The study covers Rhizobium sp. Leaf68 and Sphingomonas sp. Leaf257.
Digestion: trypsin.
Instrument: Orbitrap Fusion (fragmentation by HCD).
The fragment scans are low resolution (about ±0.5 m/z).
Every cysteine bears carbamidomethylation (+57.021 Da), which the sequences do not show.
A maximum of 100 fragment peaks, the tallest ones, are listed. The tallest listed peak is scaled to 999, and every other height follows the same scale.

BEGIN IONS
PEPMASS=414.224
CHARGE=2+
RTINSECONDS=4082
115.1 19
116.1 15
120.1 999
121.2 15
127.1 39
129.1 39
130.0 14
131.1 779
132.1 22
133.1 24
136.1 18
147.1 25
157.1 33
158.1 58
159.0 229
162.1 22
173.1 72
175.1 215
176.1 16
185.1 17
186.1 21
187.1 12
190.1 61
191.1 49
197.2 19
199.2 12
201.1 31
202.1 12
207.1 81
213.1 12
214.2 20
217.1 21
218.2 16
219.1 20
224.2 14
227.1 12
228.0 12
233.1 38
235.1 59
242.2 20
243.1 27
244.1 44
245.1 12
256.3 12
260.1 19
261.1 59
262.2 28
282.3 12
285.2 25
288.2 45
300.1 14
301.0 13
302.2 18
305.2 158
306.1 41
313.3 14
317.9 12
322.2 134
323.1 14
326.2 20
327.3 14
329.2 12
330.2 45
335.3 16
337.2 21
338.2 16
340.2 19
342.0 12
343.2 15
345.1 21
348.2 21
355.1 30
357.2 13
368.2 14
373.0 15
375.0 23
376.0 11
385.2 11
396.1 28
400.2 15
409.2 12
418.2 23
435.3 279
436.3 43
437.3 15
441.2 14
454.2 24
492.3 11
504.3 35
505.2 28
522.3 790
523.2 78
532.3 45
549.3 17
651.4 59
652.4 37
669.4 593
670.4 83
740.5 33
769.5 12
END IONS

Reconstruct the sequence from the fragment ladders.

The precursor ion at m/z 414.224 carries charge 2+, so its neutral mass is 826.433 Da.

y series | from C-terminus | start H2O + H+ (19.018):
y1 175.1: +156.1 = R
y2 322.2: +147.1 = F
y3 435.3: +113.1 = L/I
y4 522.3: +87.0 = S
y5 669.4: +147.1 = F
y6 740.5: +71.1 = A
The whole peptide (MH+) lies 86.9 above the last y ion, matching S

The match is SAFSIFR (calculated mass 826.434 Da). The mass differences alone cannot distinguish L from I.

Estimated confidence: 0.99
Peak annotations:
- 120.1: imm F
- 522.3: y(4)
- 131.1: a(2)
- 669.4: y(5)
- 435.3: y(3)
- 159.0: b(2)
- 175.1: y(1)
- 305.2: y(2)-NH3
- 322.2: y(2)
- 670.4: y(5) isotope
- 523.2: y(4) isotope
- 651.4: y(5)-H2O
- 158.1: y(1)-NH3
- 288.2: b(3)-H2O
- 436.3: y(3) isotope
- 504.3: y(4)-H2O
- 157.1: y(1)-H2O
- 740.5: y(6)
- 418.2: y(3)-NH3